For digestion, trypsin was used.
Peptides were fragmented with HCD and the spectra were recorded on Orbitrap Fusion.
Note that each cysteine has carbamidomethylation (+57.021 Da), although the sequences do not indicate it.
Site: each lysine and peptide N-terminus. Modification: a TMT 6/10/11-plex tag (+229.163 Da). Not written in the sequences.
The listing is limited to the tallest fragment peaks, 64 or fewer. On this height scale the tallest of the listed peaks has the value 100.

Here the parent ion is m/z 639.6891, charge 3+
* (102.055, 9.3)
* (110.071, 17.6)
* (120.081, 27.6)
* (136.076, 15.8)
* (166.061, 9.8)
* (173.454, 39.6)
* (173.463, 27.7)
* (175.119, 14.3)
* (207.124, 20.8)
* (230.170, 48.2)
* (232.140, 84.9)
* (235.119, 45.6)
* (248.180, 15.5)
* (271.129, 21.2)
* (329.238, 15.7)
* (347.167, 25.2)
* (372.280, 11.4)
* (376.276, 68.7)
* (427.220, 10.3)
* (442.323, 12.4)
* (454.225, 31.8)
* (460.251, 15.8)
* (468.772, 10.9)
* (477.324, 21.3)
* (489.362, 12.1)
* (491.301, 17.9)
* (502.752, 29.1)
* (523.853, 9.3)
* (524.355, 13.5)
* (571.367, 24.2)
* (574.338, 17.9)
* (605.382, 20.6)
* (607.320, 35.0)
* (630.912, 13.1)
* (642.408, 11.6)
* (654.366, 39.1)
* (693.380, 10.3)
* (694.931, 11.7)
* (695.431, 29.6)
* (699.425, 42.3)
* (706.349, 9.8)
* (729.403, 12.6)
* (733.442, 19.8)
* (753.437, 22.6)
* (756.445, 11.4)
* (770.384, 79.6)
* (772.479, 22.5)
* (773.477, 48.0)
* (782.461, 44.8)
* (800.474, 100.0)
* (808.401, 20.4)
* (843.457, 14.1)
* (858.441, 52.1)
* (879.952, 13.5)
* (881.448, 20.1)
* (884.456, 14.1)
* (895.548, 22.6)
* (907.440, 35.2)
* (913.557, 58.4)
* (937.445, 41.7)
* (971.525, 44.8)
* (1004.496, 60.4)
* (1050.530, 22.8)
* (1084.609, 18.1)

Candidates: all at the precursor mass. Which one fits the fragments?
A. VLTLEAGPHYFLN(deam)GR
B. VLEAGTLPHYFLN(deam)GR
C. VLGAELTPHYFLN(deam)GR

Chosen: B (VLEAGTLPHYFLN(deam)GR). Tally of matched b and y ions: 16 for A, 20 for B and 17 for C.

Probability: 99%
Assigned peaks: 102.06 = imm(E) | 110.07 = imm(H) | 120.08 = imm(F) | 136.08 = imm(Y) | 175.12 = y1 | 207.12 = int(PH-CO) | 230.17 = tag ion | 232.14 = y2 | 235.12 = int(PH) | 329.24 = b1 | 347.17 = y3 | 442.32 = b2 | 454.23 = y7++ | 460.25 = y4 | 502.75 = y8++ | 571.37 = b3 | 574.34 = b9++ | 607.32 = y5 | 642.41 = b4 | 699.43 = b5 | 729.40 = b11++ | 770.38 = y6 | 772.48 = a6 | 782.46 = b6-H2O | 800.47 = b6 | 843.46 = b13++ | 895.55 = b7-H2O | 907.44 = y7 | 913.56 = b7 | 1004.50 = y8